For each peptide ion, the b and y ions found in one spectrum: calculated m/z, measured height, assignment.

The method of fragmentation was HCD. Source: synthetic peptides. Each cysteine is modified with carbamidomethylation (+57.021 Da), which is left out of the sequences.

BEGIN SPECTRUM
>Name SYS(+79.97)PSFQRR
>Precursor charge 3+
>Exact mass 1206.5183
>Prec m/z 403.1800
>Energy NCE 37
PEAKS
175.119/73 = y1; 230.143/6 = y3^2; 251.103/13 = b2;
303.677/8 = y4^2; 331.220/3 = y2; 347.193/27 = y5^2;
395.720/100 = y6^2; 459.279/6 = y3; 606.347/7 = y4;
693.379/13 = y5
END SPECTRUM

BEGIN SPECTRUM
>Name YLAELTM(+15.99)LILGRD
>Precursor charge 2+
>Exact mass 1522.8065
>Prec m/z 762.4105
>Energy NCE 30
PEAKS
277.155/100 = b2; 290.146/7 = y2; 347.167/67 = y3;
348.192/37 = b3; 460.251/73 = y4; 477.234/29 = b4;
573.336/34 = y5; 590.318/9 = b5; 686.420/38 = y6;
691.366/5 = b6; 833.455/28 = y7; 934.503/86 = y8;
951.486/9 = b8; 1047.587/42 = y9; 1064.570/7 = b9;
1176.629/38 = y10; 1177.654/16 = b10; 1247.666/86 = y11
END SPECTRUM

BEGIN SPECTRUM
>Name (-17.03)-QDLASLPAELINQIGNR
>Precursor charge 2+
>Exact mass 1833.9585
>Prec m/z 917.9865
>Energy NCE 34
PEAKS
175.119/6 = y1; 340.150/34 = b3; 346.183/15 = y3;
459.267/7 = y4; 498.219/8 = b5; 587.326/7 = y5;
612.838/9 = y11^2; 701.369/16 = y6; 814.453/11 = y7;
927.537/11 = y8; 1056.580/8 = y9; 1127.617/5 = y10;
1224.670/100 = y11; 1337.754/4 = y12; 1424.786/2 = y13
END SPECTRUM

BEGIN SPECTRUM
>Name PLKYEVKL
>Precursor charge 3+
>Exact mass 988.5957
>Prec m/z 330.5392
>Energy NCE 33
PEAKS
132.102/46 = y1; 211.144/30 = b2; 260.197/100 = y2;
316.176/5 = b5^2; 339.239/10 = b3; 359.265/32 = y3;
390.237/14 = y6^2; 488.308/7 = y4; 502.302/12 = b4;
631.345/14 = b5; 651.371/27 = y5; 730.413/5 = b6;
779.466/23 = y6
END SPECTRUM

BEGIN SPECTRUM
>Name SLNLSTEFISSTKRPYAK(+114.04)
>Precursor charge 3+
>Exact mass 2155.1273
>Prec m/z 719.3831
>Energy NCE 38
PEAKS
201.123/40 = b2; 261.156/18 = y1; 315.166/24 = b3;
332.193/10 = y2; 428.250/2 = b4; 495.256/3 = y3;
576.312/10 = y9^2; 592.309/17 = y4; 632.854/5 = y10^2;
706.388/11 = y11^2; 748.410/17 = y5; 770.910/5 = y12^2;
821.433/10 = y13^2; 864.949/13 = y14^2; 876.505/13 = y6;
921.491/5 = y15^2; 977.553/18 = y7; 978.513/7 = y16^2;
1064.585/30 = y8; 1151.617/100 = y9; 1264.701/38 = y10;
1411.769/19 = y11; 1540.812/9 = y12; 1641.859/3 = y13;
1728.891/4 = y14
END SPECTRUM

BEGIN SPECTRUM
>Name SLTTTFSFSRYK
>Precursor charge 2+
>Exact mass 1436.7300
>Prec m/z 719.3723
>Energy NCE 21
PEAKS
147.113/4 = y1; 201.123/20 = b2; 302.171/16 = b3;
310.176/13 = y2; 504.266/5 = b5; 518.267/5 = y8^2;
553.309/8 = y4; 564.788/5 = b10^2; 568.790/32 = y9^2;
619.314/100 = y10^2; 700.378/20 = y5; 787.410/53 = y6;
934.478/59 = y7; 1035.526/29 = y8; 1128.568/6 = b10;
1136.573/19 = y9; 1237.621/18 = y10; 1291.632/8 = b11
END SPECTRUM

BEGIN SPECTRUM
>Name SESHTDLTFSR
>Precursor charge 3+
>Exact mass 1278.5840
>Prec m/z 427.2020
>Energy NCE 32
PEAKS
175.119/30 = y1; 205.113/4 = y3^2; 217.082/19 = b2;
255.637/3 = y4^2; 262.151/46 = y2; 329.127/6 = b6^2;
409.219/100 = y3; 436.193/2 = b8^2; 441.173/31 = b4;
488.746/10 = y8^2; 510.267/70 = y4; 532.262/9 = y9^2;
542.221/5 = b5; 596.783/2 = y10^2; 623.351/23 = y5;
657.247/45 = b6; 738.378/19 = y6; 770.332/10 = b7;
839.426/33 = y7; 871.379/1 = b8
END SPECTRUM

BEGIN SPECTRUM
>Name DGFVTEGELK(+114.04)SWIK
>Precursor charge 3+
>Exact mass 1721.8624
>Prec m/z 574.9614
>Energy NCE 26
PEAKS
147.113/10 = y1; 173.056/9 = b2; 260.197/5 = y2;
320.124/40 = b3; 388.227/3 = y5^2; 419.193/6 = b4;
444.769/6 = y6^2; 446.276/3 = y3; 509.290/1 = y7^2;
520.240/1 = b5; 533.308/19 = y4; 537.801/12 = y8^2;
602.322/15 = y9^2; 652.846/100 = y10^2; 702.380/100 = y11^2;
775.446/15 = y5; 775.914/20 = y12^2; 804.425/6 = y13^2;
835.347/2 = b8; 888.530/10 = y6; 1017.573/3 = y7;
1074.594/15 = y8; 1203.637/6 = y9; 1304.684/3 = y10
END SPECTRUM